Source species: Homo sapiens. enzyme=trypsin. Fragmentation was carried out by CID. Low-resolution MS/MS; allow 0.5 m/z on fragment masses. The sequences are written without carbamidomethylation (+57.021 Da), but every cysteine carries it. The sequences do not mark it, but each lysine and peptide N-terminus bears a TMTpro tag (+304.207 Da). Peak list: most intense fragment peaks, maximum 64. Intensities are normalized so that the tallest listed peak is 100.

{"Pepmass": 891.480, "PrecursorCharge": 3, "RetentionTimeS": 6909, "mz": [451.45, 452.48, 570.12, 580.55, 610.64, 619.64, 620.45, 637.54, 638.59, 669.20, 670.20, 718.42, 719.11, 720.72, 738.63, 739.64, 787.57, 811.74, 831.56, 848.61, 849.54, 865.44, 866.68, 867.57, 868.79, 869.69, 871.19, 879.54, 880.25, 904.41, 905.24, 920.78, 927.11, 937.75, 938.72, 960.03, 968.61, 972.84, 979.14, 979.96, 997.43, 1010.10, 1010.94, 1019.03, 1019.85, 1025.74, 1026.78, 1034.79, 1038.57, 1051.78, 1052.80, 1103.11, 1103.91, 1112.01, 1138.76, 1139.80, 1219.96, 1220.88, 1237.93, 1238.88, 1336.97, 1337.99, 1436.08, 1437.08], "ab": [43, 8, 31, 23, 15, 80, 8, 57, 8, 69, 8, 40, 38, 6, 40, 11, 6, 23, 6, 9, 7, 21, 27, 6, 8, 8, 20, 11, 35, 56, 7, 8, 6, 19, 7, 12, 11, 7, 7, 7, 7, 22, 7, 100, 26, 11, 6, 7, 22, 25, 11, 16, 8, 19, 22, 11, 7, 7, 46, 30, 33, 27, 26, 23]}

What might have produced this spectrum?
FASAGDDGIVVVWNAQTGEK, high, 99%

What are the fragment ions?
451.45 y1 | 580.55 y2 | 637.54 y3 | 866.68 y5 | 937.75 y6 | 1051.78 y7 | 1025.74 b8 | 1138.76 b9 | 570.12 b9^2 | 669.20 b11^2 | 811.74 b13^2 | 868.79 b14^2 | 904.41 b15^2 | 1112.01 b19^2 | 848.61 y5-H2O | 920.78 y6-NH3 | 1034.79 y7-NH3 | 610.64 b3 or b10-H2O^2 | 619.64 b10^2 or y8^2 | 718.42 y10^2 or b12^2 | 738.63 y4 or b5 | 1237.93 y8 or b10 | 1336.97 y9 or b11 | 1436.08 y10 or b12 | 638.59 y3 iso1 | 867.57 y5 iso1 | 938.72 y6 iso1 | 1026.78 b8 iso1 | 1052.80 y7 iso1 | 1139.80 b9 iso1

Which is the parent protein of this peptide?
WD repeat-containing protein 41 (WDR41, Q9HAD4), residues 57 to 76.

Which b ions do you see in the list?
b8, b9, b11, b13, b14, b15 and b19.

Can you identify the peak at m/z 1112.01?
m/z 1112.01 represents b19^2, namely the first 19 residues (FASAGDDGIVVVWNAQTGE), charge 2+.